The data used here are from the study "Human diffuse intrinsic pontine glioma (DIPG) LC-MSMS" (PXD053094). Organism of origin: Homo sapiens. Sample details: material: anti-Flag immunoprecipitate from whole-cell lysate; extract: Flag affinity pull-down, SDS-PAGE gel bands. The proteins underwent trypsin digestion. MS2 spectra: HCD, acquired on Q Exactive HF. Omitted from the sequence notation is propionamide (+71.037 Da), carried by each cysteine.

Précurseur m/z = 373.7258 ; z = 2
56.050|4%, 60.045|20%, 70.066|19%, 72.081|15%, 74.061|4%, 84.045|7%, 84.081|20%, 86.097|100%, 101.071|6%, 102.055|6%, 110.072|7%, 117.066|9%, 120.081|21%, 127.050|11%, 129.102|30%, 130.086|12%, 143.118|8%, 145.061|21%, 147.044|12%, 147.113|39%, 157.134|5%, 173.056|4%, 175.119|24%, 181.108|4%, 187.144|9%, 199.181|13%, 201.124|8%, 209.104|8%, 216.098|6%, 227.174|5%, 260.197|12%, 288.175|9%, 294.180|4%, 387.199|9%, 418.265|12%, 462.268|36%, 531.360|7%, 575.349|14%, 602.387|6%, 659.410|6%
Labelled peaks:
147.113: y1 +K
260.197: y2 +I
418.265: y4 +SA
602.387: y6 +AI
659.410: y7 +G
145.061: b2 +SG
216.098: b3 +A
129.102: y1-H2O
130.086: y1-NH3
201.124: y4-NH3²⁺
127.050: b2-H2O
60.045: a1
117.066: a2
84.081: Imm-K-NH3
86.097: Imm-L/I
Proposed peptide: SGAISAIK
ID confidence: 0.99
Chemical formula: C32H59N9O11 | Monoisotopic mass: 745.4334 Da | Share of listed intensity explained: 54% | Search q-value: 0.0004 | Taxon: Homo sapiens | Neutral mass: 745.437 Da